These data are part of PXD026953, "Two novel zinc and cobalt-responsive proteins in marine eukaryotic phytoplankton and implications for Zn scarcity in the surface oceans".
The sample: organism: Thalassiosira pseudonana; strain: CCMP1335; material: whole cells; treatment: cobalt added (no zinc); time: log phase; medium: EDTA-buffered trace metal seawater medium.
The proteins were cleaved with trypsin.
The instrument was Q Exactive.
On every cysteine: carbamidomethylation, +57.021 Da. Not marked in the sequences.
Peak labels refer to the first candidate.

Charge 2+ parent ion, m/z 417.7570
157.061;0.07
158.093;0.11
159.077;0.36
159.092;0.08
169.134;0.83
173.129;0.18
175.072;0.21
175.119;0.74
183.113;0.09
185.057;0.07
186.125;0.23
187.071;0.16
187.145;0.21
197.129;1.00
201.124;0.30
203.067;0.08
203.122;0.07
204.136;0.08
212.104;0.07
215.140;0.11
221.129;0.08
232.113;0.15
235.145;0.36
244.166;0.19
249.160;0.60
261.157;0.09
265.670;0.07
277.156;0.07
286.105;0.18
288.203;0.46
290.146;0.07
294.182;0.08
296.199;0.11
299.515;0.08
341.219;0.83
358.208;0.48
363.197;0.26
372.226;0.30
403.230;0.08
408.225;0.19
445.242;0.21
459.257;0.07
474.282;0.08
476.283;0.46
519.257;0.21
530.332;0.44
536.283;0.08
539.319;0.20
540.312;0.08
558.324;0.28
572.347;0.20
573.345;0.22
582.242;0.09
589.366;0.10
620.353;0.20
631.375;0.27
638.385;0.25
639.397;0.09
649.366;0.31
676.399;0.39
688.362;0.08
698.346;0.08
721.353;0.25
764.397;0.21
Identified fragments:
* 244.166 = y2 +PK
* 341.219 = y3 +P
* 539.319 = y5 +PT
* 638.385 = y6 +V
* 197.129 = b2 +PV
* 296.199 = b3 +V
* 261.157 = y5-H2O++
* 476.283 = b5-H2O
* 573.345 = b6-H2O
* 169.134 = a2
Possible sequences:
1) PVVPTPPK [fairly high]
Molecular formula: C40H67N9O10
Matched intensity: 28%
Observed mass: 833.499 Da
Order taken from the database: P1-V2, P4-T5, P7-K8